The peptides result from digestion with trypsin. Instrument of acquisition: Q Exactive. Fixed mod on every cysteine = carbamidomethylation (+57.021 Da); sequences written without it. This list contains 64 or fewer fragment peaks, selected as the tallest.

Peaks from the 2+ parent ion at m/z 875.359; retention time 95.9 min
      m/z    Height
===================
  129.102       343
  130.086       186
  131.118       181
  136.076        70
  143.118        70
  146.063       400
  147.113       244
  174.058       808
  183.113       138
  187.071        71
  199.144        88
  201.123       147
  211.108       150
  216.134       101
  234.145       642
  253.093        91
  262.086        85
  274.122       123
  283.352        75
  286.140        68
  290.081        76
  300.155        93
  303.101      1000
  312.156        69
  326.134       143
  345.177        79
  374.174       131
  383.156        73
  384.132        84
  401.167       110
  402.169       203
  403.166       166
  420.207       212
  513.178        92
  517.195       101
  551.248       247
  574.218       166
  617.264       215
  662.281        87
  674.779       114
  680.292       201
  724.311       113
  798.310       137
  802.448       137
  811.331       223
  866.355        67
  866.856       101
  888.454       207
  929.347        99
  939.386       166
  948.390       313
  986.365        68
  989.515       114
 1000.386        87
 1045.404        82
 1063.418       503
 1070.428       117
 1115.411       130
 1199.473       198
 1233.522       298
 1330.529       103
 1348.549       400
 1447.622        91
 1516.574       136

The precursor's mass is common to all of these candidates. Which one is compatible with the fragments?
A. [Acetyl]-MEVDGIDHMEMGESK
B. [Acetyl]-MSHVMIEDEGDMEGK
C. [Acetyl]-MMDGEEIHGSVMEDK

A

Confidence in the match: 99%
Labelled peaks: b2 (303.10), b1 (174.06), y2 (234.15), y9 (1063.42), y12 (1348.55), a1 (146.06), y1-H2O (129.10), y8 (948.39), y11 (1233.52), y5 (551.25), y1 (147.11), y7 (811.33), y11²⁺ (617.26), y4 (420.21), b3 (402.17), y6 (680.29), b10 (1199.47), y1-NH3 (130.09), b5 (574.22), b8 (939.39), b13 (1516.57), a3 (374.17), b9 (1070.43), y12²⁺ (674.78), y13²⁺ (724.31), EVDG internal (401.17), b4 (517.20), y2-H2O (216.13), precursor-H2O²⁺ 13C (866.86), DHME internal (513.18), y13 (1447.62), DH internal (253.09), y6-H2O (662.28), DHM internal (384.13), y9-H2O (1045.40), y3-H2O (345.18), GE internal (187.07), DGI internal (286.14), precursor-H2O²⁺ (866.36)